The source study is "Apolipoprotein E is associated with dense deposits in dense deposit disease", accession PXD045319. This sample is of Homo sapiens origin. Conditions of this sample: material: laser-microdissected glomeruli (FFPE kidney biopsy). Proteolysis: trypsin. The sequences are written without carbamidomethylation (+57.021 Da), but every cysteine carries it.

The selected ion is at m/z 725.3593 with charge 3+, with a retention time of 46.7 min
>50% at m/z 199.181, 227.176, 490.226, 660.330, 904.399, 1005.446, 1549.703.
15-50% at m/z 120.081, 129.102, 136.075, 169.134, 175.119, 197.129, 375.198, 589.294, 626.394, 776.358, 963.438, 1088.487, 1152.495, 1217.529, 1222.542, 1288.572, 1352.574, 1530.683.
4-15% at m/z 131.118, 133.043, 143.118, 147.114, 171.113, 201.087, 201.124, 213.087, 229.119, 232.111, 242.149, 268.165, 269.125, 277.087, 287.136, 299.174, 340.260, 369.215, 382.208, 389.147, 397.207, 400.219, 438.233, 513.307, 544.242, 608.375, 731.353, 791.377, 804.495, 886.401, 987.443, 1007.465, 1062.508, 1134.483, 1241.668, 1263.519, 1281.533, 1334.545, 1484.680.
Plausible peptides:
1. ILLQGTPVAQ(deam)M(ox)TEDAVDAER 0.98
Chemical formula: C91H152N24O35S | Theoretical neutral mass: 2173.0573 Da | Error: -0.5 ppm | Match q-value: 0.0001 | Taxon: Homo sapiens | Precursor neutral mass: 2173.056 Da | Residues whose order the peaks leave open: Q4-T6, P7-V8, E13-D14, A18-E19
Fragment annotation:
175.12: y_1+
375.20: y_3+
490.23: y_4+
589.29: y_5+
660.33: y_6+
904.40: y_8+
1005.45: y_9+
1152.50: y_10+
1281.53: y_11+
1352.57: y_12+
227.18: b_2+
340.26: b_3+
626.39: b_6+
287.14: y_2-NH3+
886.40: y_8-H2O+
987.44: y_9-H2O+
1088.49: y_10-CH4SO+
1134.48: y_10-H2O+
1217.53: y_11-CH4SO+
1263.52: y_11-H2O+
1288.57: y_12-CH4SO+
1334.55: y_12-H2O+
1484.68: y_14-CH4SO+
1530.68: y_14-H2O+
608.38: b_6-H2O+
804.50: b_8-H2O+
199.18: a_2+
143.12: int VA-CO
169.13: int PV-CO
171.11: int VA
197.13: int PV
201.09: int AQ(deam)
242.15: int LQ
268.17: int PVA
277.09: int Q(deam)M(ox)
299.17: int LQG
369.22: int TPVA
397.21: int PVAQ(deam)
400.22: int LQGT
544.24: int PVAQ(deam)M(ox)